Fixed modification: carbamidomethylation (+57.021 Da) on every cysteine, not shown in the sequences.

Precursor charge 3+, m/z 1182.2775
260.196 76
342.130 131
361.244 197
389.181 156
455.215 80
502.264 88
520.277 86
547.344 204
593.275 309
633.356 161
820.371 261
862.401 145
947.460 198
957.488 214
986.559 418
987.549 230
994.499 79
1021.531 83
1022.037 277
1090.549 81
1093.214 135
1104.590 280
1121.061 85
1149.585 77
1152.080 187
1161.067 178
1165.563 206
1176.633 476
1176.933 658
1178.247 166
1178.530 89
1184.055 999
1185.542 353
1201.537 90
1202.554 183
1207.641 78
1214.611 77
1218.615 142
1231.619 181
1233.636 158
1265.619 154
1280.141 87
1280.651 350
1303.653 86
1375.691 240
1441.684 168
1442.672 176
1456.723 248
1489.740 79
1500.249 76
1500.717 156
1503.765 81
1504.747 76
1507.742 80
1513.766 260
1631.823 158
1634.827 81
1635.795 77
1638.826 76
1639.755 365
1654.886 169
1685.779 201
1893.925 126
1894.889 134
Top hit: VGLSYIYNTVQQHKPEQGSLANMPNLDSVTLK, very likely
Formula: C156H250N42O50S
Monoisotopic mass: 3543.8032 Da
Intensity explained: 24%
Species: Homo sapiens
Neutral mass: 3543.811 Da
Peak identities:
- y2, 260.20
- y3, 361.24
- b5-H2O, 502.26
- b5, 520.28
- y5, 547.34
- b6, 633.36
- y18²⁺, 957.49
- y9, 986.56
- b9-NH3, 994.50
- y19²⁺, 1021.53
- b18²⁺, 1022.04
- b22²⁺, 1214.61
- y11, 1231.62
- b23²⁺, 1280.14
- y26²⁺, 1456.72
- b13, 1503.77
- y27-NH3²⁺, 1504.75
- b14, 1631.82
- b30-NH3²⁺, 1634.83

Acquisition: This one is from Homo sapiens. Conditions of this sample: material: glioblastoma cell line cells. Fragmentation method: HCD.